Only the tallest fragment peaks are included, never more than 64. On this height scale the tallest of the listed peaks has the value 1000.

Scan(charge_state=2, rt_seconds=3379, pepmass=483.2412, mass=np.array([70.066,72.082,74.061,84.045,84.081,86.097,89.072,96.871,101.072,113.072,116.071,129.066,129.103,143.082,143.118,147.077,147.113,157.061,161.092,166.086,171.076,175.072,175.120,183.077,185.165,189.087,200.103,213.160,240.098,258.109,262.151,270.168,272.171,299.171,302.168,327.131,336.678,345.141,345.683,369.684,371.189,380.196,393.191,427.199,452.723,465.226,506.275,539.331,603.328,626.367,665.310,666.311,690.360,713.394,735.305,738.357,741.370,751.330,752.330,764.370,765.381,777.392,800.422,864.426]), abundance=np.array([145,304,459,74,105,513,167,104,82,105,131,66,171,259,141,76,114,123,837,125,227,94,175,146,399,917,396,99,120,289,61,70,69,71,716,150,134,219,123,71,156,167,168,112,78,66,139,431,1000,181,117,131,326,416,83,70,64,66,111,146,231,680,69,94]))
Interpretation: TSSSPLAM[Oxidation]R
Confidence: firm, 99%
Molecular formula: C38H68N12O15S; Precursor mass error: +3.2 ppm; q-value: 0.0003; Neutral mass: 964.468 Da
Identified fragments: 70.07 is Imm-P, 74.06 is a(1), 86.10 is Imm-L/I, 147.08 is int. SS-CO, 157.06 is int. SS-H2O, 161.09 is a(2), 171.08 is b(2)-H2O, 175.07 is int. SS, 175.12 is y(1), 189.09 is b(2), 258.11 is b(3)-H2O, 270.17 is y(5)-CH4SO 2+, 302.17 is y(5) 2+, 336.68 is y(6)-H2O 2+, 345.14 is b(4)-H2O, 345.68 is y(6) 2+, 380.20 is y(7)-H2O 2+, 393.19 is y(3), 506.28 is y(4), 539.33 is y(5)-CH4SO, 603.33 is y(5), 690.36 is y(6), 713.39 is y(7)-CH4SO, 777.39 is y(7), 800.42 is y(8)-CH4SO, 864.43 is y(8)

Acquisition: Recorded for this sample: organism: Synechococcus; treatment: cyanophage infection. Protease used: trypsin. The measurements used Q Exactive as the mass spectrometer and HCD for fragmentation.